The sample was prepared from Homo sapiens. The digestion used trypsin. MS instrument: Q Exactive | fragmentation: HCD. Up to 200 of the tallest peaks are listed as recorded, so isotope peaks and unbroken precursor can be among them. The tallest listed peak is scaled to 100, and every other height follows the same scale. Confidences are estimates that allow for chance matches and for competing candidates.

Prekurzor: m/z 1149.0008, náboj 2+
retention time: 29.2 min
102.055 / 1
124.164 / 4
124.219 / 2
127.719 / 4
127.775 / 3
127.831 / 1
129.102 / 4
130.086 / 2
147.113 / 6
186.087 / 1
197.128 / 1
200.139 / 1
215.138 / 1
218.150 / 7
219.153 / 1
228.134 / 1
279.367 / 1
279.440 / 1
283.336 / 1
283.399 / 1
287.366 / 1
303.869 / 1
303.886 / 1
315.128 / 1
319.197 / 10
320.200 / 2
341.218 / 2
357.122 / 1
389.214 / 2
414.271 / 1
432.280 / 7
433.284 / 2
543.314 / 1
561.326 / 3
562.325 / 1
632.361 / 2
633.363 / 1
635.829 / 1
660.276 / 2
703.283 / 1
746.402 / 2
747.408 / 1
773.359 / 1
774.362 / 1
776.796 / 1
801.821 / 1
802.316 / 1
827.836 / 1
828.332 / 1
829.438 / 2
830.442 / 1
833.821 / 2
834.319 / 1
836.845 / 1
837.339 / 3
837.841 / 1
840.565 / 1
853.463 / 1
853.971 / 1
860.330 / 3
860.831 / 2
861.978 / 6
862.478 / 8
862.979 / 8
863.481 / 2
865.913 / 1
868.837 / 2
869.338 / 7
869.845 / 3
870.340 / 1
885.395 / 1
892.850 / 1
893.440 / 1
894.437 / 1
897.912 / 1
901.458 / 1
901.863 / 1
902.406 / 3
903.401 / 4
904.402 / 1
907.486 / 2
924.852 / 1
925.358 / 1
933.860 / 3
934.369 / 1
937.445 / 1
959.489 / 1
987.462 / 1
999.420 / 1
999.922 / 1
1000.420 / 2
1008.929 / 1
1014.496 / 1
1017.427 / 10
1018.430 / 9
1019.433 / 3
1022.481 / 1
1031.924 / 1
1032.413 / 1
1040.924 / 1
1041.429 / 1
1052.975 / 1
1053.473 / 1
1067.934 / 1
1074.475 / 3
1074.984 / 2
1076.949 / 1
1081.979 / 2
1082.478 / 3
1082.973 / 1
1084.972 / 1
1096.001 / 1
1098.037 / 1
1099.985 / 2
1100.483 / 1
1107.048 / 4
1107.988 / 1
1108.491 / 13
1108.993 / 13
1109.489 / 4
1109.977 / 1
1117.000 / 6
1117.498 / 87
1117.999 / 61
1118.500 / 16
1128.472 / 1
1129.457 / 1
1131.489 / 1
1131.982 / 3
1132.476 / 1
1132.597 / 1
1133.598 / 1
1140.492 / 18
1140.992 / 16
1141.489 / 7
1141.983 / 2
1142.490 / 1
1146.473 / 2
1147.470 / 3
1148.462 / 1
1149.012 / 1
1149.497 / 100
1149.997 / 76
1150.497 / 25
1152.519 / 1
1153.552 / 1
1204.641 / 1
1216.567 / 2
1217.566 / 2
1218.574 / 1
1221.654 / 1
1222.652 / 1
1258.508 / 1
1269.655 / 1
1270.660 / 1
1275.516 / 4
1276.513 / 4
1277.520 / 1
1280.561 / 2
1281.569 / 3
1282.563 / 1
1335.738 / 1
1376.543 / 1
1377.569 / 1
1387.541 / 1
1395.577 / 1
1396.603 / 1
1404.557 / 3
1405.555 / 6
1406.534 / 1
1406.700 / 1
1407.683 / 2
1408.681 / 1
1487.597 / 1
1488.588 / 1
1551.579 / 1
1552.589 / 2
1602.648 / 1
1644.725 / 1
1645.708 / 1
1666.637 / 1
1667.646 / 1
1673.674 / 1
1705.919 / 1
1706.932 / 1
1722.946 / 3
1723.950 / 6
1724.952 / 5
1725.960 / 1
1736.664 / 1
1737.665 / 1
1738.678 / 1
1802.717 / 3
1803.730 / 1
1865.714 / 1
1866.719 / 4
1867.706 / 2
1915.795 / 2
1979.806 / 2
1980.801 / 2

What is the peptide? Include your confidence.
* EMNERLEDEEEM[+15.9949]NAELTAK - secure

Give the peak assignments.
1140.49 is prec-NH3²⁺, 1140.99 is prec-NH3²⁺ iso1, 1017.43 is b8, 319.20 is y3, 1018.43 is b8 iso1, 432.28 is y4, 1141.49 is prec-NH3²⁺ iso2, 218.15 is y2, 1117.00 is prec-CH4SO²⁺, 147.11 is y1, 129.10 is y1-H2O, 1276.51 is b10 iso1, 1275.52 is b10, 561.33 is y5, 1404.56 is b11, 902.41 is b7, 1147.47 is b9 iso1, 1281.57 is y11 iso1, 1019.43 is b8 iso2, 860.33 is b14-NH3²⁺, 1146.47 is b9, 1216.57 is y11-CH4SO, 130.09 is y1-NH3, 868.84 is b14²⁺, 433.28 is y4 iso1, 660.28 is b5, 1280.56 is y11, 320.20 is y3 iso1, 860.83 is b14-NH3²⁺ iso1, 829.44 is y8-CH4SO, 632.36 is y6, 1141.98 is prec-NH3²⁺ iso3, 1217.57 is y11-CH4SO iso1, 746.40 is y7, 1277.52 is b10 iso2, 1282.56 is y11 iso2, 562.33 is y5 iso1, 893.44 is y8, 1387.54 is b11-NH3, 999.42 is b8-H2O, 925.36 is b15-NH3²⁺ iso1, 1129.46 is b9-NH3, 1488.59 is b12-CH4SO iso1, 1865.71 is b15, 1377.57 is y12-H2O, 1031.92 is b17-NH3²⁺, 1551.58 is b12, 924.85 is b15-NH3²⁺, 414.27 is y4-H2O, 543.31 is y5-H2O, 315.13 is int NAE, 747.41 is y7 iso1, 830.44 is y8-CH4SO iso1, 200.14 is y2-H2O, 633.36 is y6 iso1, 1128.47 is b9-H2O, 773.36 is b6, 102.06 is a1, 1487.60 is b12-CH4SO, 219.15 is y2 iso1, 1736.66 is b14, 1218.57 is y11-CH4SO iso2, 357.12 is b3-H2O, 1022.48 is y9, 894.44 is y8 iso1